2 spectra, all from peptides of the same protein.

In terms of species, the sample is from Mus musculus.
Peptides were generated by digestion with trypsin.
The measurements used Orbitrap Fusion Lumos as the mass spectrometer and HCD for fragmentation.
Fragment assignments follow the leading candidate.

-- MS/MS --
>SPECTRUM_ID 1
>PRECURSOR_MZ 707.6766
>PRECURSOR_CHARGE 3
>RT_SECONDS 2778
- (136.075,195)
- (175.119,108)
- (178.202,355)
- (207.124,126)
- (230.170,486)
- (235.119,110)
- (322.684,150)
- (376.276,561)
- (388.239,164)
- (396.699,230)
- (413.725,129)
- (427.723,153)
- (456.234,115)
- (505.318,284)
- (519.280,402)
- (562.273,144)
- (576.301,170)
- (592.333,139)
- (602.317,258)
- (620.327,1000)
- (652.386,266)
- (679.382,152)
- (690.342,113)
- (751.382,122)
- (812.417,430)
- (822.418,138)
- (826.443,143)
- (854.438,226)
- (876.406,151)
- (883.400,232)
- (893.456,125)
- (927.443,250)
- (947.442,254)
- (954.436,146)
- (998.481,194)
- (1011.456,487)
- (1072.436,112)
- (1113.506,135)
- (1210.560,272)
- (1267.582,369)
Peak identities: 207.124 int(PH-CO), 230.170 intact tag, 235.119 int(PH), 376.276 y1, 388.239 b2, 427.723 b6(2+), 456.234 b7(2+), 505.318 y2, 519.280 b3, 562.273 b9(2+), 592.333 a4, 602.317 b4-H2O, 620.327 b4, 652.386 y3, 812.417 y4, 826.443 a6, 854.438 b6, 893.456 b7-H2O, 927.443 y5, 998.481 y6, 1113.506 y7, 1210.560 y8, 1267.582 y9
Candidate peptides: {"(tmt)-SAMTPHGPDADC(cam)FEK(tmt)": "99%"}

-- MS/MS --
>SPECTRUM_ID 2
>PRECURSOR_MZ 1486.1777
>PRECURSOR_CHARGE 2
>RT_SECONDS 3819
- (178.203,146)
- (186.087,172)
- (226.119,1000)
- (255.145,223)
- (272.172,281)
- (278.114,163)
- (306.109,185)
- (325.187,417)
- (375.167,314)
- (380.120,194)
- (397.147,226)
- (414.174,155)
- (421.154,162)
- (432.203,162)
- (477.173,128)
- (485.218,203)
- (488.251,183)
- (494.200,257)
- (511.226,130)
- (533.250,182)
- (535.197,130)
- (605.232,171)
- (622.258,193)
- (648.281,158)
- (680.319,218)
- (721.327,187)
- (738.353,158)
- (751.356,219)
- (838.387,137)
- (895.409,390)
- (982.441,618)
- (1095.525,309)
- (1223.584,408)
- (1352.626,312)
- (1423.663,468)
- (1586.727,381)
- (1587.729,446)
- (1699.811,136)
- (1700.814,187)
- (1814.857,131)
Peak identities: 186.087 b2, 226.119 int(PQ), 255.145 y2-NH3, 272.172 y2, 278.114 int(YN), 325.187 int(PQV), 375.167 int(PYN), 397.147 b4-NH3, 414.174 b4, 421.154 int(C(cam)PY), 432.203 y3, 485.218 int(PQVC(cam)), 488.251 int(PYNL), 494.200 b5-NH3, 511.226 b5, 533.250 y4, 535.197 int(C(cam)PYN), 622.258 b6-NH3, 680.319 y5, 721.327 b7-NH3, 738.353 b7, 751.356 y6, 838.387 y7, 895.409 y8, 982.441 y9, 1095.525 y10, 1223.584 y11, 1352.626 y12, 1423.663 y13, 1586.727 y14, 1587.729 y14 M+1, 1699.811 y15, 1700.814 y15 M+1
Candidate peptides: {"GQNNPQVC(cam)PYNLYAEQLSGSAFTC(cam)PR": "99%"}

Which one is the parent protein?
Homogentisate 1,2-dioxygenase (Hgd, O09173).

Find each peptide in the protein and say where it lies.
GQNNPQVCPYNLYAEQLSGSAFTCPR (28-53), SAMTPHGPDADCFEK (366-380).

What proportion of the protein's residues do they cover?
Coverage: 41 of 445 residues, 9%.